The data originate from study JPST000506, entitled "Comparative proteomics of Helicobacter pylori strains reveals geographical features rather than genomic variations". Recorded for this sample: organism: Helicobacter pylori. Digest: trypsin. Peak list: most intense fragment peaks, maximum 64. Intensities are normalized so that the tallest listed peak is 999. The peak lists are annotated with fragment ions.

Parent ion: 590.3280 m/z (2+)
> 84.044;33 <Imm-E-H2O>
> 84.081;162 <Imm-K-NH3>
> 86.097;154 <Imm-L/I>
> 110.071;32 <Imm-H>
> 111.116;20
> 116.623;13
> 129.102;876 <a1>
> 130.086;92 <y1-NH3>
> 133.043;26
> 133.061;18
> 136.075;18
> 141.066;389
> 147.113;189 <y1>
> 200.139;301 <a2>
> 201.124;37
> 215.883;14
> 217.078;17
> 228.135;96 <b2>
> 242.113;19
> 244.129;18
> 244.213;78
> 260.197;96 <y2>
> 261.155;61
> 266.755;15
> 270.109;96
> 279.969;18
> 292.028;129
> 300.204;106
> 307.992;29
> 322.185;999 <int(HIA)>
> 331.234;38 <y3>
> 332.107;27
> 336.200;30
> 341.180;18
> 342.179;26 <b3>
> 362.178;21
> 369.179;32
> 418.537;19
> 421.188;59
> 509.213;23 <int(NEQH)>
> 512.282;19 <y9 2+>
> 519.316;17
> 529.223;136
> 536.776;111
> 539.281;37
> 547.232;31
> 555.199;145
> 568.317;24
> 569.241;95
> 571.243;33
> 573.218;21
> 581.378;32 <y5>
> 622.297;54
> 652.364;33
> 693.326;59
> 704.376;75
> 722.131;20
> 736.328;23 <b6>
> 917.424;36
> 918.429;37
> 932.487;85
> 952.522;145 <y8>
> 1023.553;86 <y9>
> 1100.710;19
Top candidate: [+57.0215]-VANEQHIALK, probability 90%
Modifications: carbamidomethylation on the N-terminus
Formula: C51H86N16O16
Monoisotopic mass: 1178.6408 Da
Mass error: +0.6 ppm
Share of listed intensity explained: 59%
Cleavages seen: 8 of 9
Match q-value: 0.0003
Observed mass: 1178.641 Da
Residues the ladder does not order: E4-Q5